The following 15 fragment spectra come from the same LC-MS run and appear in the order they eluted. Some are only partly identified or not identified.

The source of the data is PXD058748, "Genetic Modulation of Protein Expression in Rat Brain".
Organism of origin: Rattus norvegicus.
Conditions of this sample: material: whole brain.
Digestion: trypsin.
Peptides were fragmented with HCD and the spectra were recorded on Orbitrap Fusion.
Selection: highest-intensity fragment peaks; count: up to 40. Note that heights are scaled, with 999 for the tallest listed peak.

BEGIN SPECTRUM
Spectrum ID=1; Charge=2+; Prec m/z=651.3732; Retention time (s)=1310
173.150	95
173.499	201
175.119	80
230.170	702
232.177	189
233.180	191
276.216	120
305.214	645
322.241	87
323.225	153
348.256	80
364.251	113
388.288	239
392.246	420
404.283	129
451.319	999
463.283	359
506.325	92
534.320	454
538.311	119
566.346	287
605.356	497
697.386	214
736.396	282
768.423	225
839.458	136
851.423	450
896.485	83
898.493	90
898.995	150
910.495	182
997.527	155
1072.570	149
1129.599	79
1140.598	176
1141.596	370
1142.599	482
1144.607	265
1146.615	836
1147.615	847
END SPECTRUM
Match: (+304.21)-SAAAMDK(+304.21)
Probability: 0.99
Matched intensity: 47%
Taxon: Rattus norvegicus
Labelled peaks:
y1+: 451.319
y2+: 566.346
y3+: 697.386
y4+: 768.423
y5+: 839.458
y6+: 910.495
b1+: 392.246
b2+: 463.283
b3+: 534.320
b4+: 605.356
b5+: 736.396
b6+: 851.423
a1+: 364.251
a3+: 506.325
whole tag: 305.214

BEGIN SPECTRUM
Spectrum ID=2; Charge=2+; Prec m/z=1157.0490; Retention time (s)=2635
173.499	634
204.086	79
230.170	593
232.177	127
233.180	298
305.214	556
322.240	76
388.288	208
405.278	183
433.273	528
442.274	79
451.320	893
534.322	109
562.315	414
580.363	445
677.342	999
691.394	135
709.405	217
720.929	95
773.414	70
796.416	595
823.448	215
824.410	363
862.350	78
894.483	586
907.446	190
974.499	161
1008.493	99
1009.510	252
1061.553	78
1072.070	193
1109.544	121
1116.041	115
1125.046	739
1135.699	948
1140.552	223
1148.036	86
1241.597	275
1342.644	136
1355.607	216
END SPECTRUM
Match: (+304.21)-QEDFM(+15.99)TTMDANEEK(+304.21)
Probability: 0.99
Matched intensity: 69%
Taxon: Rattus norvegicus
Labelled peaks:
y1+: 451.320
y2+: 580.363
y3+: 709.405
y4+: 823.448
y5+: 894.483
y6+: 1009.510
y7+: 1140.552
y8+: 1241.597
y9+: 1342.644
b1+: 433.273
b2+: 562.315
b3+: 677.342
b4+: 824.410
y3-H2O+: 691.394
b5-CH4SO+: 907.446
b6-CH4SO+: 1008.493
b7-CH4SO+: 1109.544
b9-CH4SO+: 1355.607
a1+: 405.278
a2+: 534.322
a4+: 796.416
parent-CH4SO++: 1125.046
parent-H2O++: 1148.036
whole tag: 305.214

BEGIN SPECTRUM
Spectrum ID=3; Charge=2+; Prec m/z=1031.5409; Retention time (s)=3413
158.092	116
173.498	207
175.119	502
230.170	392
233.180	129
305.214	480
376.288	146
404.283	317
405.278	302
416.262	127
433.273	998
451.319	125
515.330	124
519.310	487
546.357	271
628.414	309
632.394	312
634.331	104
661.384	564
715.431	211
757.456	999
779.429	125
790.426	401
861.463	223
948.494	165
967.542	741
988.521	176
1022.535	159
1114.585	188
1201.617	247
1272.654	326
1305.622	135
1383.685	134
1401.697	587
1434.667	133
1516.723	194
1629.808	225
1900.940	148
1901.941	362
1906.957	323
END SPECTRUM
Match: (+304.21)-QLDEASGANDEIVQLR
Probability: 0.99
Matched intensity: 65%
Taxon: Rattus norvegicus
Labelled peaks:
y1+: 175.119
y3+: 416.262
y4+: 515.330
y5+: 628.414
y6+: 757.456
y10+: 1114.585
y11+: 1201.617
y12+: 1272.654
y13+: 1401.697
y14+: 1516.723
y15+: 1629.808
b1+: 433.273
b2+: 546.357
b3+: 661.384
b4+: 790.426
b5+: 861.463
b6+: 948.494
b10+: 1305.622
b11+: 1434.667
y1-NH3+: 158.092
y13-H2O+: 1383.685
a1+: 405.278
parent-H2O++: 1022.535
whole tag: 305.214

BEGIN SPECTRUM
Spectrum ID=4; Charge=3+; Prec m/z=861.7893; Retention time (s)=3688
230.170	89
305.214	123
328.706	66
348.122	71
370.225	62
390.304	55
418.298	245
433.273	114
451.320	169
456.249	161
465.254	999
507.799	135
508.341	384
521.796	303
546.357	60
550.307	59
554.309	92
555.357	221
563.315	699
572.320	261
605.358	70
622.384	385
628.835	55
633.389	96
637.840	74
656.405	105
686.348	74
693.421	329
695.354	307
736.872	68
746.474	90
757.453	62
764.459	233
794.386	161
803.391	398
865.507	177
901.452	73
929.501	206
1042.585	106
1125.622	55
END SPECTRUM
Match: (+304.21)-LHTTGDLTMDTDLTAANGK(+304.21)
Probability: 0.99
Matched intensity: 90%
Labelled peaks:
y1+: 451.320
y2+: 508.341
y3+: 622.384
y4+: 693.421
y5+: 764.459
y6+: 865.507
b1+: 418.298
b2+: 555.357
b3+: 656.405
b3++: 328.706
b4+: 757.453
b6+: 929.501
b6++: 465.254
b7+: 1042.585
b7++: 521.796
b8++: 572.320
b9++: 637.840
b10++: 695.354
b12++: 803.391
y3-NH3+: 605.358
b4-H2O++: 370.225
b6-H2O++: 456.249
b8-H2O+: 1125.622
b8-H2O++: 563.315
b9-H2O++: 628.835
b10-H2O++: 686.348
b11-H2O++: 736.872
b12-H2O++: 794.386
b14-H2O++: 901.452
a1+: 390.304
internal TMD: 348.122
whole tag: 305.214

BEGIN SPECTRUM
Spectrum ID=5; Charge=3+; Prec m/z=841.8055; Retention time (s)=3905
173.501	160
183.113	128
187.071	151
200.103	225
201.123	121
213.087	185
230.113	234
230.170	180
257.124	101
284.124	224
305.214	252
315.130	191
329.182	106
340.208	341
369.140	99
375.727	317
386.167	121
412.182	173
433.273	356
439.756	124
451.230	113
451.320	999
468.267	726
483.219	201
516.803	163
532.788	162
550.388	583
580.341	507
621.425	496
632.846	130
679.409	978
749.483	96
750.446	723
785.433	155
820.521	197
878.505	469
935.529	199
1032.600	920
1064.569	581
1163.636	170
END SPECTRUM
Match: (+304.21)-QFVAQGEVTQVPDAQAVK(+304.21)
Probability: 0.99
Matched intensity: 80%
Taxon: Rattus norvegicus
Labelled peaks:
y1+: 451.320
y2+: 550.388
y3+: 621.425
y4+: 749.483
y5+: 820.521
y7+: 1032.600
y7++: 516.803
b1+: 433.273
b2+: 580.341
b3+: 679.409
b4+: 750.446
b5+: 878.505
b6+: 935.529
b7+: 1064.569
b8+: 1163.636
internal VT-H2O: 183.113
internal GE: 187.071
internal AQ: 200.103
internal VT: 201.123
internal PD: 213.087
internal TQ: 230.113
internal AQG: 257.124
internal PDA: 284.124
internal QGE: 315.130
internal VTQ: 329.182
internal AQGE: 386.167
internal PDAQ: 412.182
internal PDAQA: 483.219
whole tag: 305.214

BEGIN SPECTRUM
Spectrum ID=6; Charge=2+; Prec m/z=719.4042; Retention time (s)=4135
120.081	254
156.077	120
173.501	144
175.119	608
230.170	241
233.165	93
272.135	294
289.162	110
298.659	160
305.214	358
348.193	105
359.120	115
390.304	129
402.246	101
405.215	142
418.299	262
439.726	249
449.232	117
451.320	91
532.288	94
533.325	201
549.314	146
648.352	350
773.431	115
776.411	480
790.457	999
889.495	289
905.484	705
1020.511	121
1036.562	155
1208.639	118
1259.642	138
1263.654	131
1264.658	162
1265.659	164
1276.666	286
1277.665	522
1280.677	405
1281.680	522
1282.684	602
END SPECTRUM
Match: (+304.21)-LDDQIFLNR
Probability: 0.99
Matched intensity: 57%
Taxon: Rattus norvegicus
Labelled peaks:
y1+: 175.119
y2+: 289.162
y3+: 402.246
y4+: 549.314
y6+: 790.457
y7+: 905.484
y8+: 1020.511
b1+: 418.299
b2+: 533.325
b3+: 648.352
b4+: 776.411
b5+: 889.495
b6+: 1036.562
y2-NH3+: 272.135
y4-NH3+: 532.288
y6-NH3+: 773.431
a1+: 390.304
internal DDQ: 359.120
immonium F: 120.081
whole tag: 305.214

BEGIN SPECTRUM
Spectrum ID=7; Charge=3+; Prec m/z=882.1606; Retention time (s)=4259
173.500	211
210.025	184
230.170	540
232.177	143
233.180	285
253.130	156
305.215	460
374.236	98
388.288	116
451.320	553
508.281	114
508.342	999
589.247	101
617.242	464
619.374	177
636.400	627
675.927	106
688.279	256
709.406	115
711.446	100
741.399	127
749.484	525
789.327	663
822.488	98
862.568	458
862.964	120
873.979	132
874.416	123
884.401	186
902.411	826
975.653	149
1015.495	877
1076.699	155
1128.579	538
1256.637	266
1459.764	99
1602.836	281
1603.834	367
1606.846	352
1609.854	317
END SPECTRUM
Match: (+304.21)-K(+304.21)LPC(+57.02)DSGDLEVIEEK(+304.21)
Probability: 0.90
Matched intensity: 11%
Labelled peaks:
y1+: 451.320
y3+: 709.406
y4+: 822.488
b8++: 741.399
whole tag: 305.215

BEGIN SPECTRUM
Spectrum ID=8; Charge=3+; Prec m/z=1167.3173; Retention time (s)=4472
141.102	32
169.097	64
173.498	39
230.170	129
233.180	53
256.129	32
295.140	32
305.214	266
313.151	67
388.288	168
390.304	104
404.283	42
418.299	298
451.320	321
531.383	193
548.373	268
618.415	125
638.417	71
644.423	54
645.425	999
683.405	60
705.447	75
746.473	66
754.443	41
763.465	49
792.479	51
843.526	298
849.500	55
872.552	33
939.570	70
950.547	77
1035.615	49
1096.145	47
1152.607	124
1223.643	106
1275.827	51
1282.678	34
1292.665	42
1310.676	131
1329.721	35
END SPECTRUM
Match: (+304.21)-LLSSSGTSDASPAGSPALASYK(+304.21)PTPPK(+304.21)
Probability: 0.99
Matched intensity: 86%
Taxon: Rattus norvegicus
Labelled peaks:
y1+: 451.320
y2+: 548.373
y3+: 645.425
y4+: 746.473
y5+: 843.526
y6+: 1275.827
y6++: 638.417
y8++: 763.465
y12++: 939.570
b1+: 418.299
b2+: 531.383
b3+: 618.415
b4+: 705.447
b5+: 792.479
b6+: 849.500
b7+: 950.547
b9+: 1152.607
b10+: 1223.643
b11+: 1310.676
b11-H2O+: 1292.665
a1+: 390.304
a11+: 1282.678
internal PA-CO: 141.102
internal PA: 169.097
internal ASP: 256.129
internal SPAG: 313.151
internal SYK(+304.21): 683.405
internal ASYK(+304.21): 754.443
whole tag: 305.214

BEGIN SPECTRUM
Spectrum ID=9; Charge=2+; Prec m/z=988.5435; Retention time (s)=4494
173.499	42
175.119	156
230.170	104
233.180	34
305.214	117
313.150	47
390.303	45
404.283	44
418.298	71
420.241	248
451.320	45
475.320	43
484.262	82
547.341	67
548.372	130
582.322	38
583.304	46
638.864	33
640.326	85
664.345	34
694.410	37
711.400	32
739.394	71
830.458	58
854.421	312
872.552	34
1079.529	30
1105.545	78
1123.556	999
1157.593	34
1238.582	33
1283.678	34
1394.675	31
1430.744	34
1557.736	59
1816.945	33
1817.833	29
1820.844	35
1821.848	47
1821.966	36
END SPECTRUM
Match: (+304.21)-LEFHNIETGIITER
Probability: 0.90
Matched intensity: 15%
Labelled peaks:
y1+: 175.119
b1+: 418.298
b2+: 547.341
b3+: 694.410
b9-H2O++: 664.345
a1+: 390.303
whole tag: 305.214
Further peaks fit a co-eluting peptide: (+304.21)-DYGVDPSQFSGTLMR, charge 2, m/z 988.98; its peaks: b2+ 583.304, b3+ 640.326, b4+ 739.394, b5+ 854.421, y10+ 1123.556, y11+ 1238.582, y13+ 1394.675, y14+ 1557.736

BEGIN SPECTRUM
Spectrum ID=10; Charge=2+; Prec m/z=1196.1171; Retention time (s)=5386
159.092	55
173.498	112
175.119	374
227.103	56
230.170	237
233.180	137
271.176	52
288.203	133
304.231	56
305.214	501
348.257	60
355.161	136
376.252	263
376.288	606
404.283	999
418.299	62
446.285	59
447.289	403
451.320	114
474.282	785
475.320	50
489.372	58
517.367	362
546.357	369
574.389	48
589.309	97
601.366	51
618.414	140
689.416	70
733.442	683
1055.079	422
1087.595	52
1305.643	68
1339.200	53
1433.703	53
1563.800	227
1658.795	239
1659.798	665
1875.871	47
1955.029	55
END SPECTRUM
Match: (+304.21)-VITDPEQLQTC(+57.02)NVDWLR
Probability: 0.99
Matched intensity: 59%
Labelled peaks:
y1+: 175.119
y2+: 288.203
y3+: 474.282
y4+: 589.309
y13+: 1658.795
b1+: 404.283
b2+: 517.367
b3+: 618.414
b4+: 733.442
b7+: 1087.595
y2-NH3+: 271.176
a1+: 376.288
a2+: 489.372
internal PE: 227.103
internal PEQ: 355.161
immonium W: 159.092
whole tag: 305.214

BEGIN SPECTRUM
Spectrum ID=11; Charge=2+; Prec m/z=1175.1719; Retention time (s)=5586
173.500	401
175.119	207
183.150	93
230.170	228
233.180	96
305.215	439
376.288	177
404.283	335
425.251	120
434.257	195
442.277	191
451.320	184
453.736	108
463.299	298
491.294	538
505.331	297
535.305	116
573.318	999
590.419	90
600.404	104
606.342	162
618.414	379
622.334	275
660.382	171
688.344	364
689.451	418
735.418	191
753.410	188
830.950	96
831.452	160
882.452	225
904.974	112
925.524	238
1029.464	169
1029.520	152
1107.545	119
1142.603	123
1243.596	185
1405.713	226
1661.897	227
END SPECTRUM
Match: (+304.21)-VTLAPPWNGLAPPAPPPPPR
Probability: 0.90
Matched intensity: 33%
Labelled peaks:
y1+: 175.119
y6+: 660.382
y9+: 925.524
y16++: 830.950
b1+: 404.283
b2+: 505.331
b3+: 618.414
b4+: 689.451
b3-H2O+: 600.404
a1+: 376.288
a3+: 590.419
whole tag: 305.215
y16++ iso1: 831.452
Further peaks fit a co-eluting peptide: (+304.21)-WMLGAEDLTPEDDMPIGR, charge 2, m/z 1175.57; its peaks: y4+ 442.277, y5+ 573.318, b2+ 622.334, y6+ 688.344, b3+ 735.418, y9+ 1029.464, b7+ 1107.545, y11+ 1243.596

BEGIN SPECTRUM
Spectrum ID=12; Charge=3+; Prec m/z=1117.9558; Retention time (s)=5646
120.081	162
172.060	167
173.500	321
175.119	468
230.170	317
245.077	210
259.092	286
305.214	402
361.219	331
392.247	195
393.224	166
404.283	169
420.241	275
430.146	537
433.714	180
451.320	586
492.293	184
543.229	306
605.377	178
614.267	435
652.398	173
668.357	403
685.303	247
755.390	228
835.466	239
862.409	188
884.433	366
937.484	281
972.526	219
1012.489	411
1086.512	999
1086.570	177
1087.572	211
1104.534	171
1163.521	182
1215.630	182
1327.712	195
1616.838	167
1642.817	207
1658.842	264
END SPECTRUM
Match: (+304.21)-SLFASAENEPPVPLVGNWRPPQPIK(+304.21)
Probability: 0.60
Other possibilities: (+304.21)-SGLSGNLSDESRPK(+304.21)WK(+304.21)HSNSPR (confidence 0.10)
Labelled peaks (best match):
y1+: 451.320
b1+: 392.247
b3+: 652.398
immonium F: 120.081
whole tag: 305.214

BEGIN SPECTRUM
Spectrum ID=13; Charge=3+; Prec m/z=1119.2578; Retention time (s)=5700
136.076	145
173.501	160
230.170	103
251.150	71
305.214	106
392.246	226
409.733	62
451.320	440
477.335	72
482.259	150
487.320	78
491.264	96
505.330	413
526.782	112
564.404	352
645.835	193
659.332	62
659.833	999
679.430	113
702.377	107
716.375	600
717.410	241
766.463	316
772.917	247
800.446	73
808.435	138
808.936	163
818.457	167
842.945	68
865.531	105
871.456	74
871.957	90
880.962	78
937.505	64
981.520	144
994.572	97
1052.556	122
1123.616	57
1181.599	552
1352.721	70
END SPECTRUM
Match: (+304.21)-SIPDTYAEHLIASGLMTQEEVSDIK(+304.21)
Probability: 0.99
Matched intensity: 84%
Taxon: Rattus norvegicus
Labelled peaks:
y1+: 451.320
y2+: 564.404
y3+: 679.430
y4+: 766.463
y5+: 865.531
y6+: 994.572
y7+: 1123.616
y9+: 1352.721
b1+: 392.246
b2+: 505.330
b4+: 717.410
b5+: 818.457
b6+: 981.520
b7+: 1052.556
b8+: 1181.599
b9++: 659.833
b10++: 716.375
b11++: 772.917
b12++: 808.435
b2-H2O+: 487.320
b5-H2O+: 800.446
b13-H2O++: 842.945
b14-H2O++: 871.456
a2+: 477.335
internal HL: 251.150
immonium Y: 136.076
whole tag: 305.214
b12++ iso1: 808.936
b14-H2O++ iso1: 871.957

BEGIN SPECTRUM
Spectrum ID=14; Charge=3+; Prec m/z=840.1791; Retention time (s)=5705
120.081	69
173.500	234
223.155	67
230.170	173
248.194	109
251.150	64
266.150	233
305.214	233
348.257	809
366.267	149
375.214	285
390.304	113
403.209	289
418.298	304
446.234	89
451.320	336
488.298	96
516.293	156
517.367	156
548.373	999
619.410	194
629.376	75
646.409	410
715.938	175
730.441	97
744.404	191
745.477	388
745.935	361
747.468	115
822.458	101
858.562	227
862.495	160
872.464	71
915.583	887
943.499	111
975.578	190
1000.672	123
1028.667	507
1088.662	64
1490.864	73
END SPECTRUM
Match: (+304.21)-IVEVLGIPPAHILDQAPK(+304.21)
Probability: 0.99
Matched intensity: 75%
Taxon: Rattus norvegicus
Labelled peaks:
y1+: 451.320
y2+: 548.373
y3+: 619.410
y4+: 747.468
y5+: 862.495
y6+: 975.578
y6++: 488.298
y7+: 1088.662
y11+: 1490.864
y11++: 745.935
b1+: 418.298
b2+: 517.367
b3+: 646.409
b4+: 745.477
b5+: 858.562
b6+: 915.583
b7+: 1028.667
b11++: 715.938
y4-NH3+: 730.441
a1+: 390.304
a7+: 1000.672
internal HI-CO: 223.155
internal HI: 251.150
internal PPA: 266.150
internal PPAH: 403.209
internal PPAHI: 516.293
internal PPAHIL: 629.376
whole tag: 305.214

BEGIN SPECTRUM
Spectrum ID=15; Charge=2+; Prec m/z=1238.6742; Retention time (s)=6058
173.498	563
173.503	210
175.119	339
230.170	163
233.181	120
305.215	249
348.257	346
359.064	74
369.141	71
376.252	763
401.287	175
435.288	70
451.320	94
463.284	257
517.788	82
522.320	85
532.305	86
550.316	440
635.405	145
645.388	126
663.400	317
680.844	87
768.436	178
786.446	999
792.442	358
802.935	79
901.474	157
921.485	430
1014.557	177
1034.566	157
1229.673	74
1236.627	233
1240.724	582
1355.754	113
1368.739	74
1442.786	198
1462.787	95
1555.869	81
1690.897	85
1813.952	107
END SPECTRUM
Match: (+304.21)-ASSIEEISDLILDQQELLR
Probability: 0.99
Matched intensity: 82%
Taxon: Rattus norvegicus
Labelled peaks:
y1+: 175.119
y3+: 401.287
y6+: 786.446
y7+: 901.474
y8+: 1014.557
y10+: 1240.724
y11+: 1355.754
y12+: 1442.786
y13+: 1555.869
y15+: 1813.952
b1+: 376.252
b2+: 463.284
b3+: 550.316
b4+: 663.400
b5+: 792.442
b6+: 921.485
b7+: 1034.566
b9+: 1236.627
b11+: 1462.787
b13+: 1690.897
y6-H2O+: 768.436
b3-H2O+: 532.305
b4-H2O+: 645.388
a1+: 348.257
a2+: 435.288
a3+: 522.320
a4+: 635.405
parent-H2O++: 1229.673
whole tag: 305.215